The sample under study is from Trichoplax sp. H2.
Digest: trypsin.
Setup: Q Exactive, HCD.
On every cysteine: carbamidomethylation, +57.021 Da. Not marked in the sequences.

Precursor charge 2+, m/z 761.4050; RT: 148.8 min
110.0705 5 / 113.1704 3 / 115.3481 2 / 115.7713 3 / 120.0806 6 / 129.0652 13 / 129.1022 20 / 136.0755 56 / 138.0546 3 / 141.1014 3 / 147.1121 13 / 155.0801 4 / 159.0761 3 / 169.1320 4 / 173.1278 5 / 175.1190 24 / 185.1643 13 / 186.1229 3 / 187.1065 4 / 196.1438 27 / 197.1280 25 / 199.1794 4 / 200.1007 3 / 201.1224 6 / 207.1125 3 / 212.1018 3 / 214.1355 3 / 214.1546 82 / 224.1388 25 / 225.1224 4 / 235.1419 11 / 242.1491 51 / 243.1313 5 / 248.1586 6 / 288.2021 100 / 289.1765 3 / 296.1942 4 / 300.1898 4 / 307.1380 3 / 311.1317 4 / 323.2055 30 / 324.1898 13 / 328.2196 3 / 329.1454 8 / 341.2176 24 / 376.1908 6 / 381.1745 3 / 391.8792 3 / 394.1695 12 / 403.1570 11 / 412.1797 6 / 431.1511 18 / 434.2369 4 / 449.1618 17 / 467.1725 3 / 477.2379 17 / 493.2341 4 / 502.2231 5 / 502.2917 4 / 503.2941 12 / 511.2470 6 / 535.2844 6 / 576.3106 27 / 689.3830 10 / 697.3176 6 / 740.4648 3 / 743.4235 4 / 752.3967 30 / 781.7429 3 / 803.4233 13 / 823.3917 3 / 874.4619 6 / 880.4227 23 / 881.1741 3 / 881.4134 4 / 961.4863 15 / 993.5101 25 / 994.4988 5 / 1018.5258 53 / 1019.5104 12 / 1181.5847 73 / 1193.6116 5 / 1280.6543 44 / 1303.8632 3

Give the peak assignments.
175.1190 is y1 | 376.1908 is y4 | 477.2379 is y5 | 576.3106 is y6 | 689.3830 is y7 | 803.4233 is y8 | 874.4619 is y9 | 1018.5258 is y11 | 1181.5847 is y12 | 1280.6543 is y13 | 242.1491 is b2 | 341.2176 is b3 | 224.1388 is b2-18 | 225.1224 is b2-17 | 323.2055 is b3-18 | 324.1898 is b3-17 | 214.1546 is a2 | 752.3967 is precursor-18^2 | 159.0761 is int SA | 173.1278 is int VT-28 | 201.1224 is int VT | 136.0755 is immonium Y

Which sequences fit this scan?
QIVYGSANIVTGGSR, 0.99

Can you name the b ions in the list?
b2 and b3.

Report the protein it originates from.
Enoyl reductase (ER) domain-containing protein (TRIADDRAFT_63385, B3S6Q1, Trichoplax adhaerens), residues 126 to 140.

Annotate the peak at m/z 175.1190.
That peak, m/z 175.1190, is y1: the last residue (R), charge 1+.